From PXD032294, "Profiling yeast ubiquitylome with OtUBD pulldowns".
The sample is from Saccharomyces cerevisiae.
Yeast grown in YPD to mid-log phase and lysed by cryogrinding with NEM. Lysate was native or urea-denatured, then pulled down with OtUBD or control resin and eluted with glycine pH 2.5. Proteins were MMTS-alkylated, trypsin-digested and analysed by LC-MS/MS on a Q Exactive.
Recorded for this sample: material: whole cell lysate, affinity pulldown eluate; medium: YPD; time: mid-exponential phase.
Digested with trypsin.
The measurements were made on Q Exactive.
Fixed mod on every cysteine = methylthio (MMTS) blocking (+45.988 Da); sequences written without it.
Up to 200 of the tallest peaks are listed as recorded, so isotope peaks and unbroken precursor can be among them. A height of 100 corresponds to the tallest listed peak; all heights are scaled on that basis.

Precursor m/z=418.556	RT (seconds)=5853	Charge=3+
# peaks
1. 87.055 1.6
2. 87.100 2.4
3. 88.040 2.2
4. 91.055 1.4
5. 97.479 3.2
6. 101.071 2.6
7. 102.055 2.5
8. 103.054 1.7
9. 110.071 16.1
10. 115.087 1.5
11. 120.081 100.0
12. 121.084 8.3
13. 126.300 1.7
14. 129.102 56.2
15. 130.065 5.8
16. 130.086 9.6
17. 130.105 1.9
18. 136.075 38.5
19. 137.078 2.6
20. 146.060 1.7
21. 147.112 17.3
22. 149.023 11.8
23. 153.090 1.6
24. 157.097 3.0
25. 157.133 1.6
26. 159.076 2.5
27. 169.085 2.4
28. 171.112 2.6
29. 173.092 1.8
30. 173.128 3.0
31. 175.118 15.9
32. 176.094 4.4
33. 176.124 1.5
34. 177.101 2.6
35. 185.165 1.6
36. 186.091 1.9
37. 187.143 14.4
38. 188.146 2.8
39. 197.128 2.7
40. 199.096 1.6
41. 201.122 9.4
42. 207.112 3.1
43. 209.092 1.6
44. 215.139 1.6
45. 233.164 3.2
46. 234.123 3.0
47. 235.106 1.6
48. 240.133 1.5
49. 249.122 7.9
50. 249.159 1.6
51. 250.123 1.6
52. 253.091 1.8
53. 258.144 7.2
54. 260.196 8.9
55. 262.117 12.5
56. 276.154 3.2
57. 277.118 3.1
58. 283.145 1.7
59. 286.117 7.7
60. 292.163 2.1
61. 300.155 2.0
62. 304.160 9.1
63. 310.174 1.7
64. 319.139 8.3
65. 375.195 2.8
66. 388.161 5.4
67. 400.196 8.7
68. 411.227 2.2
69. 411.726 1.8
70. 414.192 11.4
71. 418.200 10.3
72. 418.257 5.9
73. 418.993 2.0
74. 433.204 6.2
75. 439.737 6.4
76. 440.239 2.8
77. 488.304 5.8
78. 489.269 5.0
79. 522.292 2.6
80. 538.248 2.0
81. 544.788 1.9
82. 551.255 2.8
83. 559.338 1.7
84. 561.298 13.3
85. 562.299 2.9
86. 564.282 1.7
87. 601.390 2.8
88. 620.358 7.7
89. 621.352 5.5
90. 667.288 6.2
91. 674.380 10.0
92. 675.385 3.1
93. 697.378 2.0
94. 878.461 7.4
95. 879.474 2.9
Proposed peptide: FEVGFLKEER, 0.99
Molecular formula: C58H88N14O17
Theoretical neutral mass: 1252.6452 Da
Bonds covered: 8 of 9
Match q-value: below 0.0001
Organism: Saccharomyces cerevisiae
Precursor neutral mass: 1252.646 Da
Stretches of unproven order: F1-E2
Fragment assignments: 175.12 y1, 304.16 y2, 561.30 y4, 674.38 y5, 878.46 y7, 439.74 y7 2+, 489.27 y8 2+, 277.12 b2, 433.20 b4, 411.23 b7 2+, 544.79 y9-H2O 2+, 249.12 a2, 102.06 E immonium, 120.08 F immonium, 121.08 F immonium 13C, 250.12 a2 13C, 411.73 b7 2+ 13C, 440.24 y7 2+ 13C, 562.30 y4 13C, 675.39 y5 13C